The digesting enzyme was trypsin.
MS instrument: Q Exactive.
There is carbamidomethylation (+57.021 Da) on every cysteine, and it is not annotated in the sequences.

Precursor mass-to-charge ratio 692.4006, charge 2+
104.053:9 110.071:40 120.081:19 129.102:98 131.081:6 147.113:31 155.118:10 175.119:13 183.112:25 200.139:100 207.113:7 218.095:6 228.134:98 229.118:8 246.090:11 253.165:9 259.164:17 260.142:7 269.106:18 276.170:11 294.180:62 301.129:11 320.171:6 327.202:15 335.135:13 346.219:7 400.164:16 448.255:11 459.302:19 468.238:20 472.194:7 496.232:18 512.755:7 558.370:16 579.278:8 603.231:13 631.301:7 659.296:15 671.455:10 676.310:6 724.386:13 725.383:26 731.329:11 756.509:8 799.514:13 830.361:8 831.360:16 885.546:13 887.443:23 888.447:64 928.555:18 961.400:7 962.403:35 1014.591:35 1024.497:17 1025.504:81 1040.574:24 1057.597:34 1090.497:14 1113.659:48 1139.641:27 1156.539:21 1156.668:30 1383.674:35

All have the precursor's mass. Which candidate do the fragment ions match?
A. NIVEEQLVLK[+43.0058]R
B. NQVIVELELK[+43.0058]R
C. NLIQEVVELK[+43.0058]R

(A)

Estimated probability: 90%
What each peak is: 200.139 = a2, 228.134 = b2, 1057.597 = y8, 1156.668 = y9, 1139.641 = y9-NH3, 1040.574 = y8-NH3, 459.302 = y3, 928.555 = y7, 558.370 = y4, 327.202 = b3, 799.514 = y6, 175.119 = y1, 671.455 = y5, 346.219 = y2